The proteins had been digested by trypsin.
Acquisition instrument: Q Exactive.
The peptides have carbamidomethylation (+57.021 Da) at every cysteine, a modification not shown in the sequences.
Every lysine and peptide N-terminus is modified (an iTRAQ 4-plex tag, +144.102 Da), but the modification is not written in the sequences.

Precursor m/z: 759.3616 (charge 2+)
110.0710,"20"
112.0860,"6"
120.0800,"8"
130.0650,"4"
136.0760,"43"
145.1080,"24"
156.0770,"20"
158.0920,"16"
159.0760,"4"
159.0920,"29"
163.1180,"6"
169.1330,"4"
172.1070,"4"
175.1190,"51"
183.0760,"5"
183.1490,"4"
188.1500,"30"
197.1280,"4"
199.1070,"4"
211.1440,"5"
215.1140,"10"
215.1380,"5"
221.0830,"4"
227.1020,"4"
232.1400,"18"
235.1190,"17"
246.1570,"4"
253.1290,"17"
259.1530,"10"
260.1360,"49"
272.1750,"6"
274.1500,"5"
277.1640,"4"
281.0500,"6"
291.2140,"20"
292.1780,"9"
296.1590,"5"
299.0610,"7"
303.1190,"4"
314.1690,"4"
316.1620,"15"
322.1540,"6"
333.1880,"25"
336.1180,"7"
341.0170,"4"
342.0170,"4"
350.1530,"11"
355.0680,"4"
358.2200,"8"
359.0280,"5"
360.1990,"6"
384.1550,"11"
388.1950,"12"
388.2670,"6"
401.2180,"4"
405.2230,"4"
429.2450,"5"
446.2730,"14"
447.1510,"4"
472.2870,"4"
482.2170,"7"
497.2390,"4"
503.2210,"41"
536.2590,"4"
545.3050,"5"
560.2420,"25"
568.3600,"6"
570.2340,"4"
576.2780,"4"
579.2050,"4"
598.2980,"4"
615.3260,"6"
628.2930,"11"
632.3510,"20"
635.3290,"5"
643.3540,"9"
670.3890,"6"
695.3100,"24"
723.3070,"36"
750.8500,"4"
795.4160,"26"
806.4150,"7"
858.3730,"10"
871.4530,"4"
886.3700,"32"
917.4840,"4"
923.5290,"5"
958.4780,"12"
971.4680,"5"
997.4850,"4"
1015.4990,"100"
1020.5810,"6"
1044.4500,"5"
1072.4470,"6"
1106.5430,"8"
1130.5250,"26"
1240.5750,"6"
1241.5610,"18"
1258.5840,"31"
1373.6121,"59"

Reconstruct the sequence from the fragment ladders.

The neutral mass calculated from the precursor m/z 759.3616 and charge 2+ is 1516.709 Da.

y ions in order from the C-terminus, measured from water plus a proton (19.018):
y1 175.1190: +156.1012 = R
y2 232.1400: +57.0210 = G
y3 333.1880: +101.0480 = T
y4 446.2730: +113.0850 = L/I
y5 632.3510: +186.0780 = W
y6 795.4160: +163.0650 = Y
y7 958.4780: +163.0620 = Y
y8 1015.4990: +57.0210 = G
y9 1130.5250: +115.0260 = D
y10 1258.5840: +128.0590 = Q
From the last y ion to the whole peptide (MH+): 259.13 = D with the terminal +144.10

We read the b series from the N-terminus, starting from a proton (1.007):
b1 260.1360: +259.1287 = D with the terminal +144.10
b2 388.1950: +128.0590 = Q
b3 503.2210: +115.0260 = D
b4 560.2420: +57.0210 = G
b5 723.3070: +163.0650 = Y
b6 886.3700: +163.0630 = Y
b7 1072.4470: +186.0770 = W

The match is DQDGYYWITGR (calculated mass 1516.707 Da). The mass differences alone cannot distinguish L from I.

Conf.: confident, 99%
Ions assigned: imm(R-NH3) at 112.0860, imm(Y) at 136.0760, whole tag at 145.1080, y1-NH3 at 158.0920, int(TG) at 159.0760, imm(W) at 159.0920, y1 at 175.1190, int(IT-H2O) at 197.1280, y2-NH3 at 215.1140, int(IT) at 215.1380, y2 at 232.1400, b1 at 260.1360, y3-NH3 at 316.1620, y3 at 333.1880, int(DGY) at 336.1180, a2 at 360.1990, int(GYY) at 384.1550, b2 at 388.1950, int(WIT) at 401.2180, y4-NH3 at 429.2450, y4 at 446.2730, b3 at 503.2210, b4 at 560.2420, int(GYYW) at 570.2340, y5-NH3 at 615.3260, y5 at 632.3510, a5 at 695.3100, b5 at 723.3070, prec-NH3 2+ at 750.8500, y6 at 795.4160, a6 at 858.3730, b6 at 886.3700, y7 at 958.4780, y8-H2O at 997.4850, y8 at 1015.4990, a7 at 1044.4500, b7 at 1072.4470, y9 at 1130.5250, y10-H2O at 1240.5750, y10-NH3 at 1241.5610, y10 at 1258.5840